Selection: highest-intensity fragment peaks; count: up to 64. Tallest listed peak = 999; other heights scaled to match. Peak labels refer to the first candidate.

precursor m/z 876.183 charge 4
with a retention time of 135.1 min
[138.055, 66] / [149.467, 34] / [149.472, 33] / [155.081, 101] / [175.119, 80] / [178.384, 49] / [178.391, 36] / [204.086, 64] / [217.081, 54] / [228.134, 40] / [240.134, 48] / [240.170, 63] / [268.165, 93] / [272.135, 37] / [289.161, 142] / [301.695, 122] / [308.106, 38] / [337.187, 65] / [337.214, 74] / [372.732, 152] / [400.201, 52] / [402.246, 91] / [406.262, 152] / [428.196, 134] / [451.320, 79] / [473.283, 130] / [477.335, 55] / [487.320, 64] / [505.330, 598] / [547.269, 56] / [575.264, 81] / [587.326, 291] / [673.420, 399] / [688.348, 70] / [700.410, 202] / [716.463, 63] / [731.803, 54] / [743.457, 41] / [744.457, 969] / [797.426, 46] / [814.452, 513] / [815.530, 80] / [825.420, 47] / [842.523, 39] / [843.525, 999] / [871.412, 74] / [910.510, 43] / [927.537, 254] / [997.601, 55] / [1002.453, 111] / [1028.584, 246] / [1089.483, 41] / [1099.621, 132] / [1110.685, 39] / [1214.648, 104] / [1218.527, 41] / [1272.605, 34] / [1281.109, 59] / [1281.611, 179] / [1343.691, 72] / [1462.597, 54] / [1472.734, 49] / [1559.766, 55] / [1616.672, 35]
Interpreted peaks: 175.119: y1 +R, 289.161: y2 +N, 402.246: y3 +I, 473.283: y4 +A, 587.326: y5 +N, 700.410: y6 +L, 814.452: y7 +N, 927.537: y8 +L, 1028.584: y9 +T, 1099.621: y10 +A, 1214.648: y11 +D, 1343.691: y12 +E, 1472.734: y13 +E, 1559.766: y14 +S, 406.262: b1 +(tmtpro)-T, 505.330: b2 +V, 673.420: b4 +PA, 744.457: b5 +A, 843.525: b6 +V, 997.601: b8 +PG, 1110.685: b9 +I, 272.135: y2-NH3, 797.426: y7-NH3, 910.510: y8-NH3, 1281.109: y24-H3PO4^2+, 487.320: b2-H2O, 477.335: a2, 716.463: a5, 815.530: a6, 155.081: internal PG, 217.081: internal SE, 228.134: internal LN, 240.134: internal PAA, 268.165: internal VPA, 308.106: internal C(cam)F, 428.196: internal PGIC(cam), 575.264: internal PGIC(cam)F, 688.348: internal PGIC(cam)FL
Best match: (tmtpro)-TVPAAVPGIC(cam)FLS(ph)GGMSEEDATLNLNAINR
Confidence: 85%
Other contenders: (tmtpro)-TVPAAVPGIC(cam)FLSGGMS(ph)EEDATLNLNAINR - 15%
The doubt is over which residue is modified.
Mods: a TMTpro tag on the N-terminus, carbamidomethylation on C10 and phosphorylation on S13
Chemical formula: C141[13C]7H243N38[15N]2O51PS2
Matched intensity: 80%
Backbone bonds with an ion: 21 of 29
Protein: Fructose-bisphosphate aldolase B (Aldob, Q91Y97)
Residues: 260-289
Protein's organism: Mus musculus
Stretches of unproven order: P3-A4, P7-G8, C10-M16

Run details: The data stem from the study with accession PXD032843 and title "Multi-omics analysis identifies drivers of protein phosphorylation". Sampled organism(s): Mus musculus. Peptides were produced with trypsin as the protease. For these spectra the fragmentation method was HCD.